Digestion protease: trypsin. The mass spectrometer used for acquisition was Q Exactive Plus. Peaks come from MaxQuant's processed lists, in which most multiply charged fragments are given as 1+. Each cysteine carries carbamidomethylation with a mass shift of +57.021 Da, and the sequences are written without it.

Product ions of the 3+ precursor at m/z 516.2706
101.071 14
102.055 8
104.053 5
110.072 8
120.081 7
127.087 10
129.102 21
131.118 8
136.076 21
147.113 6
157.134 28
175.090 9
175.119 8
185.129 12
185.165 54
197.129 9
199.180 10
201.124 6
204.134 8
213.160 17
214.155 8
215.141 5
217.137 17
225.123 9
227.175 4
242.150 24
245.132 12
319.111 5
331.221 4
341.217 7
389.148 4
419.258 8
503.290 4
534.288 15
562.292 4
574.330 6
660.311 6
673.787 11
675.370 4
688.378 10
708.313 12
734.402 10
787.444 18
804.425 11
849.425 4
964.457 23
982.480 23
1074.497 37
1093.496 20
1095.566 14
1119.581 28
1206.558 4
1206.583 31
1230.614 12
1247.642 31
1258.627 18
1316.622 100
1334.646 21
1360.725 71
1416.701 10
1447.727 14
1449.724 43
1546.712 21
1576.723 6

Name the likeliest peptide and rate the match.
  VLQLEDDSLDSKGK 0.99

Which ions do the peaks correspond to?
1316.62: y12-H2O
185.17: a2
1206.58: y11
964.46: y9
129.10: y1-H2O
1334.65: y12
1093.50: y10
213.16: b2
534.29: y5
1447.73: y13
101.07: immonium Q
734.40: y7
419.26: y4
102.06: immonium E
204.13: y2
341.22: b3
147.11: y1
849.43: y8

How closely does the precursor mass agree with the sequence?
Error +0.9 ppm vs. calculated m/z 516.2701.